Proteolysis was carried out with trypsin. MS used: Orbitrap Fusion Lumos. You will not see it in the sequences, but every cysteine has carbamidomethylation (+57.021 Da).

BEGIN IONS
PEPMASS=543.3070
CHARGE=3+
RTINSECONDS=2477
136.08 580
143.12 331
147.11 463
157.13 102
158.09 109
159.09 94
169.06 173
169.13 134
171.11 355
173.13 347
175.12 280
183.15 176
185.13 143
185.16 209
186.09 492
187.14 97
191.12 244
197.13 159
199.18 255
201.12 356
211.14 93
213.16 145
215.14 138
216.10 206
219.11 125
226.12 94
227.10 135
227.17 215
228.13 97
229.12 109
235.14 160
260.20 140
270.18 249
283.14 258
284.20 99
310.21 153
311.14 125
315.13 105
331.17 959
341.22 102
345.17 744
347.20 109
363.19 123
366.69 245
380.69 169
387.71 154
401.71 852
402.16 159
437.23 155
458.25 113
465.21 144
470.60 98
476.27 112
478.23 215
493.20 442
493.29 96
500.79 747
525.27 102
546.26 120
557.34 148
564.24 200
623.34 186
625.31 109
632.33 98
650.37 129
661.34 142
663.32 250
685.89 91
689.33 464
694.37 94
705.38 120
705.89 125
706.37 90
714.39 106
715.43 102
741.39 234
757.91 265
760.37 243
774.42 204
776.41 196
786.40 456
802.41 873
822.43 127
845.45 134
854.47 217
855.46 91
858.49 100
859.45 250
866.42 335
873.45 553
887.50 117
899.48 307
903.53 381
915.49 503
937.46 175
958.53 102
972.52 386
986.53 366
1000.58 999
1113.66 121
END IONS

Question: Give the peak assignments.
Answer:
mz,ion
147.11,y1
173.13,a2
201.12,b2
260.20,y2
500.79,y9^2+
557.34,y10^2+
650.37,y12^2+
705.89,y13-17^2+
714.39,y13^2+
741.39,b14^2+
757.91,y14^2+
822.43,b8
903.53,y8
1000.58,y9
1113.66,y10

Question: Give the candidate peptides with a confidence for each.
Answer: LSQADLPPKDVGFIK (very strong, 99%)

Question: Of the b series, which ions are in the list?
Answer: b2, b8 and b14.

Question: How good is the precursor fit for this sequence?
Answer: Calculated m/z: 543.3066; error: +0.7 ppm.